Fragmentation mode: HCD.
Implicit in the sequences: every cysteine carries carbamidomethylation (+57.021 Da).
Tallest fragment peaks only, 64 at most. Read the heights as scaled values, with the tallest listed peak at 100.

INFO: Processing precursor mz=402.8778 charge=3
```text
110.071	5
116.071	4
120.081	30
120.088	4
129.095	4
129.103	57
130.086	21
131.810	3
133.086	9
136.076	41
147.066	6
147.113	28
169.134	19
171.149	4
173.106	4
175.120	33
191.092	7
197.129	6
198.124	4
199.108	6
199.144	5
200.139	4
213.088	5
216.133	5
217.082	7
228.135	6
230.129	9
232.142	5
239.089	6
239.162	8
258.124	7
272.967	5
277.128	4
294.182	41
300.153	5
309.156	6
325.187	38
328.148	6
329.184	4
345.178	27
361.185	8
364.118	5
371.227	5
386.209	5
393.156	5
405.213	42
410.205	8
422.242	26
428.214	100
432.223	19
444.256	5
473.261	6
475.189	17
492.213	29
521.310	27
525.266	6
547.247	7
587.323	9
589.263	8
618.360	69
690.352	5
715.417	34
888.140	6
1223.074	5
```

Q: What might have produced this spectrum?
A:
1. KSEM[Oxidation]PPVQFK - 99%

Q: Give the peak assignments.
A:
* 120.081 = F immonium
* 129.103 = y1-H2O+
* 130.086 = y1-NH3+
* 147.113 = y1+
* 169.134 = PV-CO internal
* 197.129 = PV internal
* 198.124 = b2-H2O+
* 199.108 = b2-NH3+
* 200.139 = VQ-CO internal
* 216.133 = b2+
* 217.082 = SE internal
* 228.135 = VQ internal
* 294.182 = y2+
* 325.187 = PVQ internal
* 328.148 = b3-NH3+
* 345.178 = b3+
* 364.118 = SEM[Oxidation] internal
* 405.213 = y3-NH3+
* 422.242 = y3+
* 428.214 = b4-CH4SO+
* 475.189 = b4-NH3+
* 492.213 = b4+
* 521.310 = y4+
* 525.266 = b5-CH4SO+
* 589.263 = b5+
* 618.360 = y5+
* 715.417 = y6+